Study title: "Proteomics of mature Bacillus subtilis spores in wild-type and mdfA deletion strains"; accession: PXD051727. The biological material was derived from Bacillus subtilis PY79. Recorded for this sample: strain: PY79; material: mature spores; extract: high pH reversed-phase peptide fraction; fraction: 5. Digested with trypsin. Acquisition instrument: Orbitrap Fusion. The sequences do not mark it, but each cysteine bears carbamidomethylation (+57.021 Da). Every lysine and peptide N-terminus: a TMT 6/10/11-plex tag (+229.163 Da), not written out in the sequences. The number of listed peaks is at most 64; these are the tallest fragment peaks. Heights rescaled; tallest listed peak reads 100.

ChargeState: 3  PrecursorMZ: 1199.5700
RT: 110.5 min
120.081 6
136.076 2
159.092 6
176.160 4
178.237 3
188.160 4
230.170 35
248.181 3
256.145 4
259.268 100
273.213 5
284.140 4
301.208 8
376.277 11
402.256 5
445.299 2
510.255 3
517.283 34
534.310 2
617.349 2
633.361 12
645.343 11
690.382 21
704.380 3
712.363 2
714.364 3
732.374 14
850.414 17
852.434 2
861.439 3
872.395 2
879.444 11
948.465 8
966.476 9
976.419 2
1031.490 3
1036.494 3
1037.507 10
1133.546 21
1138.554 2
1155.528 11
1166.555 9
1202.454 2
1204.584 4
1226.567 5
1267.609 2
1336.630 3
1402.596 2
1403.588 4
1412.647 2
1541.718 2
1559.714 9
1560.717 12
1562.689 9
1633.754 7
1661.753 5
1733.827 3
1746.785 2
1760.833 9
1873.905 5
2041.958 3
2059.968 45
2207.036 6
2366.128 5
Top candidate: ATDQSFSAETSEGVVLADFWAPWCGPCK + a sodium ion in place of a proton (+21.982 Da) (site open), probability 0.90
Source protein: Thioredoxin (trxA, P14949)
Location: 6-33
Organism: Bacillus subtilis
Neutral mass: 3595.688 Da
Fragment annotation: 376.277 -> y1 | 633.361 -> y3 | 690.382 -> y4 | 850.414 -> y5 | 1036.494 -> y6 | 1133.546 -> y7 | 1204.584 -> y8 | 301.208 -> b1 | 402.256 -> b2 | 517.283 -> b3 | 645.343 -> b4 | 732.374 -> b5 | 879.444 -> b6 | 966.476 -> b7 | 1037.507 -> b8 | 1166.555 -> b9 | 1267.609 -> b10 | 1562.689 -> b13 | 1661.753 -> b14 | 1760.833 -> b15 | 1873.905 -> b16 | 2059.968 -> b18 | 2207.036 -> b19 | 714.364 -> b5-H2O | 861.439 -> b6-H2O | 948.465 -> b7-H2O | 1336.630 -> b11-H2O | 2041.958 -> b18-H2O | 273.213 -> a1 | 617.349 -> a4 | 704.380 -> a5 | 1138.554 -> a9 | 1633.754 -> a14 | 256.145 -> internal-PW-CO | 284.140 -> internal-PW | 120.081 -> immonium F | 159.092 -> immonium W | 230.170 -> cleaved tag